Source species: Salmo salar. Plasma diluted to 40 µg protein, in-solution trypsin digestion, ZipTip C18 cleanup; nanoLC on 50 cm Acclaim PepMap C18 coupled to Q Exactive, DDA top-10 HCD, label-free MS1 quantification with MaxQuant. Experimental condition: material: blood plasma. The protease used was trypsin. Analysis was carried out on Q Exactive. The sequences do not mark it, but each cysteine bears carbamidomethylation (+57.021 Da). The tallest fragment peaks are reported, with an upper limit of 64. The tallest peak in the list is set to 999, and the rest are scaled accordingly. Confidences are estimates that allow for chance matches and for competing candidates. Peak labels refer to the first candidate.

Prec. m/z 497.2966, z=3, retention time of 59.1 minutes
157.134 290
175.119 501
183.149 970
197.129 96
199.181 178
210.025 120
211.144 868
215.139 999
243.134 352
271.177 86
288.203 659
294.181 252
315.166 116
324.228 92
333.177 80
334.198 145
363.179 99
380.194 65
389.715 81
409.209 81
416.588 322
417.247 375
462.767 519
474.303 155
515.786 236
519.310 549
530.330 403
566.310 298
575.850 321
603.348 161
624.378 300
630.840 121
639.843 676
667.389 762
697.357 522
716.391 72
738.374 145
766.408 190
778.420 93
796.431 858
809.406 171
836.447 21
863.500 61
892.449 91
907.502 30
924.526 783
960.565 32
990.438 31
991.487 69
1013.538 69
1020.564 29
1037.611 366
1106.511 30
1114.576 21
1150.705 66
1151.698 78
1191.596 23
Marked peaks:
y1: 175.12
y2: 288.20
y3: 417.25
y4: 530.33
y5: 667.39
y5++: 334.20
y6: 796.43
y7: 924.53
y7++: 462.77
y8: 1037.61
y8++: 519.31
y9: 1150.71
y9++: 575.85
y10++: 624.38
y10+++: 416.59
b2: 243.13
y2-NH3: 271.18
y6-H2O: 778.42
y6-H2O++: 389.72
y7-NH3: 907.50
a2: 215.14
int PL-CO: 183.15
int PL: 211.14
int PLI: 324.23
int EHI: 380.19
Best hit: LEPLIKEHIELR (99%)
Modified residues: none | Theoretical neutral mass: 1488.8664 Da | Precursor error: +1.0 ppm | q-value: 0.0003 | Order not shown by the fragments: L1-E2